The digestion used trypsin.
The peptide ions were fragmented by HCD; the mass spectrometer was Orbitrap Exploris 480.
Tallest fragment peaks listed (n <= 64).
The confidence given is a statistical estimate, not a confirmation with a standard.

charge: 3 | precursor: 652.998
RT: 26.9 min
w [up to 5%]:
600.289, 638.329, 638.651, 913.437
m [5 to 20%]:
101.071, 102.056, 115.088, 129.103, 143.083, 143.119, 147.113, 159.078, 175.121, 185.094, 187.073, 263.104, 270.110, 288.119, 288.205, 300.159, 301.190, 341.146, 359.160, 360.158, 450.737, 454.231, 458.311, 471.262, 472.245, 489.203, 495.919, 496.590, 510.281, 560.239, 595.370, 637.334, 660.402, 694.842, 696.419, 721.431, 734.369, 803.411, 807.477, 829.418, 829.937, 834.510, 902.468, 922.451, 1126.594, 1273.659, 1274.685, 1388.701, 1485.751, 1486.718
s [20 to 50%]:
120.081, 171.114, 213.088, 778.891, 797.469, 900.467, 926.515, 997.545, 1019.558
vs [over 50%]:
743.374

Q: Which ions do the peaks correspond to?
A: {"y1": 175.121, "y2": 288.205, "y4": 458.311, "y5": 595.370, "y6": 696.419, "y7": 797.469, "y8": 926.515, "y9": 997.545, "y10": 1126.594, "y11": 1273.659, "y11^2+": 637.334, "y12": 1388.701, "y12^2+": 694.842, "y13": 1485.751, "y13^2+": 743.374, "y14^2+": 778.891, "y15^2+": 829.418, "y17^2+": 922.451, "b2": 171.114, "b3": 300.159, "b5": 472.245, "y13-H2O^2+": 734.369, "y17-H2O^2+": 913.437, "b5-H2O": 454.231, "a2": 143.119, "internal GE-CO": 159.078, "internal PD-CO": 185.094, "internal GE": 187.073, "internal PD": 213.088, "internal DF": 263.104, "internal GET-H2O": 270.110, "internal GET": 288.119, "internal GETA": 359.160, "internal PDF": 360.158, "internal PDFE": 489.203, "internal PDFEA": 560.239, "E immonium": 102.056, "F immonium": 120.081}

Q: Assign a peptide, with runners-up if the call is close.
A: IGETAPDFEAETTHGILR
Confidence: 99%
Could also be: none